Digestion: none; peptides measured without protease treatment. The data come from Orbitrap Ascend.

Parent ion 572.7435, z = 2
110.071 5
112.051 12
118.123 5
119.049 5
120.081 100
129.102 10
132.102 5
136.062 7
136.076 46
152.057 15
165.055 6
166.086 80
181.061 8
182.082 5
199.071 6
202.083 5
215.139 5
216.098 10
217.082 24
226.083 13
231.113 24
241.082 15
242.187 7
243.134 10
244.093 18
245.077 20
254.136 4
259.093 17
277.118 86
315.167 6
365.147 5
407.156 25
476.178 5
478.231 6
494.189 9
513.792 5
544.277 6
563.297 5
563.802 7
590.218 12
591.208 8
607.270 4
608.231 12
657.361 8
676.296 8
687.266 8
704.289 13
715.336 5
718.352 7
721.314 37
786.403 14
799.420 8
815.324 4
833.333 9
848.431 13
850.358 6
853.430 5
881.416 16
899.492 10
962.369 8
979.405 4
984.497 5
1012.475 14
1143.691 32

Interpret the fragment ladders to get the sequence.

The precursor has m/z 572.7435 and charge 2+, which gives a neutral mass of 1143.472 Da.

b ions in order from the N-terminus, measured from a proton (1.007):
b2 244.093: +243.086 = a gap that may be D + Q, or E + N, or G + W (this step gives no order)
b3 407.156: +163.063 = Y
b4 494.189: +87.033 = S
b5 608.231: +114.042 = N
b6 721.314: +113.083 = L/I
b7 850.358: +129.044 = E
b8 979.405: +129.047 = E
From the last b ion to the whole peptide (MH+ - H2O): 147.06 = F

Combined: (243.086 Da)YSNLEEF. These steps give only the mass of each gap. Each L may be isoleucine.

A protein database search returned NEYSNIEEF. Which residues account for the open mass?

The gap of 243.086 is NE, calculated 243.086.
The peptide's calculated mass is 1143.472 Da.

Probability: 0.99
Peak labels: y1 166.086, b2 244.093, b3 407.156, b4 494.189, b5 608.231, b6 721.314, b7 850.358, b8 979.405, y2-H2O 277.118, b2-H2O 226.083, b4-H2O 476.178, b5-H2O 590.218, b5-NH3 591.208, b6-NH3 704.289, b7-NH3 833.333, b8-NH3 962.369, a2 216.098, SN internal 202.083, IE-CO internal 215.139, EE-H2O internal 241.082, IE internal 243.134, EE internal 259.093, SNI internal 315.167, YSN internal 365.147, YSNI internal 478.231, immonium F 120.081, immonium Y 136.076
Looks chimeric with: DELEIKAYY/2 at m/z 572.28, with y1 182.082, b2 245.077, y4 544.277, y5 657.361, y6 786.403, b7 799.420, y7 899.492